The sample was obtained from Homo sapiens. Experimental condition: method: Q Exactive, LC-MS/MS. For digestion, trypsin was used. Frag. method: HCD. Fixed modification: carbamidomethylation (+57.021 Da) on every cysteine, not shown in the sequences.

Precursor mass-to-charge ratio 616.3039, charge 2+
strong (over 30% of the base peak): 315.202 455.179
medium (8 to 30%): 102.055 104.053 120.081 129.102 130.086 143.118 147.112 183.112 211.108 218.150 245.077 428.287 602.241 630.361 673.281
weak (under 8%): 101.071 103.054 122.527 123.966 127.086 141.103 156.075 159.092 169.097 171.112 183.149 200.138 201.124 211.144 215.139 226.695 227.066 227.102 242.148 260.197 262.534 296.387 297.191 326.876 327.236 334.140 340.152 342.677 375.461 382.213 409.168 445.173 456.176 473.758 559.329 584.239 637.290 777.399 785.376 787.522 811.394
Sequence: (pyro)-QVEDFAMIPAK
Confidence: 99%
Also possible: none
Molecular formula: C56H86N12O17S
Precursor mass error: -1.8 ppm
Taxon: Homo sapiens
Precursor neutral mass: 1230.593 Da
Peaks accounted for: imm. Q at 101.071, imm. E at 102.055, imm. M at 104.053, imm. F at 120.081, y(1)-18 at 129.102, y(1)-17 at 130.086, PA-28 internal at 141.103, y(1) at 147.112, PA internal at 169.097, a(2) at 183.112, IP-28 internal at 183.149, y(2)-18 at 200.138, y(2)-17 at 201.124, b(2) at 211.108, IP internal at 211.144, y(2) at 218.150, ED-18 internal at 227.066, ED internal at 245.077, y(3)-18 at 297.191, y(3) at 315.202, DFA internal at 334.140, b(3) at 340.152, y(4) at 428.287, b(4) at 455.179, y(5) at 559.329, b(5)-18 at 584.239, b(5) at 602.241, y(6) at 630.361, b(6) at 673.281